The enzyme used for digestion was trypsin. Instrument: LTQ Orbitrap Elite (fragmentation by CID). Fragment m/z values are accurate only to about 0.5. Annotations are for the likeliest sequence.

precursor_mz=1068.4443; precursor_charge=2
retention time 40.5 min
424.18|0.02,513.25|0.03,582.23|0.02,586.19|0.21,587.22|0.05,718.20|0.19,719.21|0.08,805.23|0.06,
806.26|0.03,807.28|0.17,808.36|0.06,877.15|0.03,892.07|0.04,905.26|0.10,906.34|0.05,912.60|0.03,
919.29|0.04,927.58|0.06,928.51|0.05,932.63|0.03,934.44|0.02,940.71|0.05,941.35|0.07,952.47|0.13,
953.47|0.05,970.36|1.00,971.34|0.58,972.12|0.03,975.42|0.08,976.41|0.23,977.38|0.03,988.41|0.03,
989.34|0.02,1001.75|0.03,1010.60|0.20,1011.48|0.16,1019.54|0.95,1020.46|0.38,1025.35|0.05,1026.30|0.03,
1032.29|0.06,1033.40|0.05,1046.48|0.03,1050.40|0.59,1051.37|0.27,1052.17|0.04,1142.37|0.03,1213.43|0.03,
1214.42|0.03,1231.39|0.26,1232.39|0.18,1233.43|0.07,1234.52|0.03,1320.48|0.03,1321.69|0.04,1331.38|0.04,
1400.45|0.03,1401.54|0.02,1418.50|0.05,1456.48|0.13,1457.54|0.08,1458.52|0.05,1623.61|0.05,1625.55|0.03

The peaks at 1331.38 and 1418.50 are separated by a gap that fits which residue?
The gap equals 87.12 and corresponds to serine (S), which has a residue mass of 87.03.

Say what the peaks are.
513.25 [b6+], 582.23 [b7-H3PO4+], 718.20 [y6+], 719.21 [y6+ 13C], 805.23 [y7+], 806.26 [y7+ 13C], 807.28 [b9-H3PO4+], 808.36 [b9-H3PO4+ 13C], 905.26 [b9+], 906.34 [b9+ 13C], 919.29 [y8+], 975.42 [b11-H3PO4+], 976.41 [y9+ or y19++], 1019.54 [p-H3PO4++], 1142.37 [b12-H2O+], 1213.43 [y12-H2O+], 1231.39 [y12+], 1232.39 [y12+ 13C], 1320.48 [b15-H3PO4+], 1331.38 [b14+], 1400.45 [b15-H2O+], 1418.50 [b15+], 1456.48 [y14+], 1457.54 [y14+ 13C], 1623.61 [y15+]

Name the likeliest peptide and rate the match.
LAAGAES[Phospho]PQPASGNSPSEDDR, probability 0.99

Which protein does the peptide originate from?
Protein kinase C epsilon type (Prkce, P16054), residues 323 to 343.